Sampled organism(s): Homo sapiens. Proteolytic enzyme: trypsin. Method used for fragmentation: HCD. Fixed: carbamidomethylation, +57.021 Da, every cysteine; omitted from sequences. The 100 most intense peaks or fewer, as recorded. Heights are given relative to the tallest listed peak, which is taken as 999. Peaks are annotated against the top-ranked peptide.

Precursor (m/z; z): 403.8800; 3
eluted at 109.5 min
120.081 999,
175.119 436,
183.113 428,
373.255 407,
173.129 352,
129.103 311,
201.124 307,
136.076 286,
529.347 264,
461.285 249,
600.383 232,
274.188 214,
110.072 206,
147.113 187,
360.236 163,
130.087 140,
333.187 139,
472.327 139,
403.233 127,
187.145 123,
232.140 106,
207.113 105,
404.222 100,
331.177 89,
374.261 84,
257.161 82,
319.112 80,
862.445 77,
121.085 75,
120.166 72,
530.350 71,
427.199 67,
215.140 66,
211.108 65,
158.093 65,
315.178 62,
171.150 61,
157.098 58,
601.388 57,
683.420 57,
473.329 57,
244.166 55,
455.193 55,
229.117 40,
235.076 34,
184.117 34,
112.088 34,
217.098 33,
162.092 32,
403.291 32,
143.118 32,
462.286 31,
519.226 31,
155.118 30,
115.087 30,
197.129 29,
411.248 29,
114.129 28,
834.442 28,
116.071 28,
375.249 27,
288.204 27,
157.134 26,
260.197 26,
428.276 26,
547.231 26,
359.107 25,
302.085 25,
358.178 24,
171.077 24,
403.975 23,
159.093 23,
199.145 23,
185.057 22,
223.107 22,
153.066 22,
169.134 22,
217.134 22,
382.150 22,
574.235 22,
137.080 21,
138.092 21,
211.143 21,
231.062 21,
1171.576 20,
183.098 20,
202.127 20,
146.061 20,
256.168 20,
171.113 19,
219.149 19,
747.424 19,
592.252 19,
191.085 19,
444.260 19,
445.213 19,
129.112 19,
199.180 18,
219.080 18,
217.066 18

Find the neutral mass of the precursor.
Applying (m/z − 1.00728) × 3 yields 1208.618 Da.

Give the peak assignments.
y1	175.119
y2	274.188
y3	373.255
y4	472.327
y5	529.347
y6	600.383
y7	747.424
y8	834.442
b2	229.117
y1-NH3	158.093
y2-NH3	257.161
y7-CH4SO	683.420
b2-H2O	211.108
b3-H2O	358.178
b4-H2O	445.213
b5-H2O	592.252
a2	201.124
int. GV-CO	129.103
int. GV	157.098
int. VV-CO	171.150
int. M(+15.99)A-CO	191.085
int. VV	199.145
int. SM(+15.99)-H2O	217.066
int. M(+15.99)A	219.080
int. SM(+15.99)	235.076
int. GVV	256.168
imm(R-NH3)	112.088
imm(F)	120.081
imm(F) iso1	121.085
a2 iso1	202.127
y3 iso1	374.261
y4 iso1	473.329
y5 iso1	530.350
y6 iso1	601.388

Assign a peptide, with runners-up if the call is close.
EVFSM(+15.99)AGVVVR (90%)

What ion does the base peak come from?
What appears at m/z 120.081 is imm(F), namely the immonium ion of phenylalanine.

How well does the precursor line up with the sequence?
That is an error of -3.4 ppm, since the calculated m/z is 403.8814.

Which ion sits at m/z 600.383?
The peak at m/z 600.383 belongs to y6, i.e. the last 6 residues (AGVVVR), charge 1+.

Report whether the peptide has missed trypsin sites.
It has none.